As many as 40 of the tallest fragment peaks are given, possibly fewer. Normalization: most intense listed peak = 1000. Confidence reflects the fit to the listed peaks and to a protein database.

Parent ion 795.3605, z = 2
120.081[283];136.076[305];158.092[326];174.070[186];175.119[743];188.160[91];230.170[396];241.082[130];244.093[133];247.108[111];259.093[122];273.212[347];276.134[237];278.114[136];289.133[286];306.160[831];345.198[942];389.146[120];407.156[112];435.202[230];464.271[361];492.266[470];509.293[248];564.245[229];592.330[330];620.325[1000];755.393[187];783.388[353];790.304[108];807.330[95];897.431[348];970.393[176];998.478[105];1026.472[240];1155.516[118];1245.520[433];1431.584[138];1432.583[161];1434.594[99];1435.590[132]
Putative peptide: [+229.1629]-DFQYNEEEMR, probability 0.99
Mods: a TMT 6/10/11-plex tag on the N-terminus | Formula: C65[13C]4H101N16[15N]O24S | Error: +2.1 ppm | Explained intensity: 87% | Bonds covered: 9 of 9 | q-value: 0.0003 | Residues the ladder does not order: none
Peak labels:
y1+	175.12
y2+	306.16
y3+	435.20
y4+	564.25
y6+	807.33
y7+	970.39
y9+	1245.52
b1+	345.20
b2+	492.27
b3+	620.33
b4+	783.39
b5+	897.43
b6+	1026.47
b7+	1155.52
y1-NH3+	158.09
y2-NH3+	289.13
y6-NH3+	790.30
a2+	464.27
a3+	592.33
a4+	755.39
a6+	998.48
int. EE-H2O	241.08
int. NE	244.09
int. EE	259.09
int. FQ	276.13
int. YN	278.11
int. YNE-H2O	389.15
int. YNE	407.16
immonium F	120.08
immonium Y	136.08
whole tag	230.17

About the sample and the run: The sample originates from Rattus norvegicus. Recorded for this sample: material: whole brain. Proteolytic enzyme: trypsin. The peptide ions were fragmented by HCD; the mass spectrometer was Orbitrap Fusion.